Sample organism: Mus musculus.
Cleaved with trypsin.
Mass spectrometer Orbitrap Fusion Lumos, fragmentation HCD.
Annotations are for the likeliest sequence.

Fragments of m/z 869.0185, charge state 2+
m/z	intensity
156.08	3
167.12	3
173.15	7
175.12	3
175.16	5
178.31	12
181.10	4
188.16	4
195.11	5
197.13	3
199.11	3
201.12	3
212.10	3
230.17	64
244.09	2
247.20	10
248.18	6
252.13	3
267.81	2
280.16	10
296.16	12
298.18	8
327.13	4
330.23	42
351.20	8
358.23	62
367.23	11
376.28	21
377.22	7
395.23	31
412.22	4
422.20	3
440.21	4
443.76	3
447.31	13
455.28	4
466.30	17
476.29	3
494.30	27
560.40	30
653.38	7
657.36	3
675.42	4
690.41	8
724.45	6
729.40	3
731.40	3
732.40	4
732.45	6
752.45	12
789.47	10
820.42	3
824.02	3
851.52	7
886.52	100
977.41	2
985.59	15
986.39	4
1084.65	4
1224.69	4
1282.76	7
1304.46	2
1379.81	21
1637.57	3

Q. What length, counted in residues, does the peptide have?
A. 13 amino acid residues.

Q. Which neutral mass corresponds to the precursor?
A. 1736.022 Da = 2 × (m/z − 1.00728).

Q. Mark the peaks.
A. y1 +K(+229.16) (376.28); y2 +A (447.31); y3 +L (560.40); y4 +D (675.42); y5 +G (732.45); y6 +G (789.47); y7 +P (886.52); y7++ (443.76); y8 +V (985.59); y9 +V (1084.65); y11 +PT (1282.76); y12 +P (1379.81); y12++ (690.41); b1 +(+229.16)-Q (358.23); b2 +P (455.28); b4 +PT (653.38); b5 +V (752.45); b6 +V (851.52); a1 (330.23); a5 (724.45); internal PP-CO (167.12); internal PT-H2O (181.10); internal PP (195.11); internal VP (197.13); internal PT (199.11); internal TV (201.12); internal PGG (212.10); internal PTV-H2O (280.16); internal PPT (296.16); internal PTV (298.18); internal PGGD (327.13); internal PPTV (395.23); internal PGGDL (440.21); internal PPTVV (494.30); whole tag (230.17)

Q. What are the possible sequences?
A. (+229.16)-QPPTVVPGGDLAK(+229.16)
Estimated confidence: 0.99